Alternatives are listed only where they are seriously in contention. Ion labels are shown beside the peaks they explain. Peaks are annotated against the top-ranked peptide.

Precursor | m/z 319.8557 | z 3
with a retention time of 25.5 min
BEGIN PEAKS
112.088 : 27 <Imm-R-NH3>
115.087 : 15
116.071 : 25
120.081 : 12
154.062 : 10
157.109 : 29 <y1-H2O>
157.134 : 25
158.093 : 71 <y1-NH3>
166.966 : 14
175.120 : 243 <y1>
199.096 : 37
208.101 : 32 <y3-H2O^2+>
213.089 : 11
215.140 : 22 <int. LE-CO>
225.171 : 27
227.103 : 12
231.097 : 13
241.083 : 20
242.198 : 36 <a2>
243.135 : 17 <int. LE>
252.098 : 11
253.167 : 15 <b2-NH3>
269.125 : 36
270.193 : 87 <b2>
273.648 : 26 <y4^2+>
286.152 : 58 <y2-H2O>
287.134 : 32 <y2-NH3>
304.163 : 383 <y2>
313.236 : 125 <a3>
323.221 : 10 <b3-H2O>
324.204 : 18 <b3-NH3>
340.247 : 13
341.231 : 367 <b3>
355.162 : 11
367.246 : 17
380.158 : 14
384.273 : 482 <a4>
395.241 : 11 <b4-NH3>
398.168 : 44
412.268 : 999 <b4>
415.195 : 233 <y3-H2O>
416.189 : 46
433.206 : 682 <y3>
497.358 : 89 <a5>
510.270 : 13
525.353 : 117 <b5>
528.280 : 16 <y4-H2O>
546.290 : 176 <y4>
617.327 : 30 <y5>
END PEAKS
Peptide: RLAALEER (99%)
PTMs: none; Molecular formula: C40H72N14O13; Mass error: +5.2 ppm; Backbone bonds with an ion: 6 of 7; Protein match: Olfactomedin-like protein 3 (OLFML3, Q9NRN5); Taxon: Homo sapiens; Precursor neutral mass: 956.545 Da

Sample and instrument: Biological source: Homo sapiens. The protein sample was treated with trypsin for digestion. Fragmentation by HCD.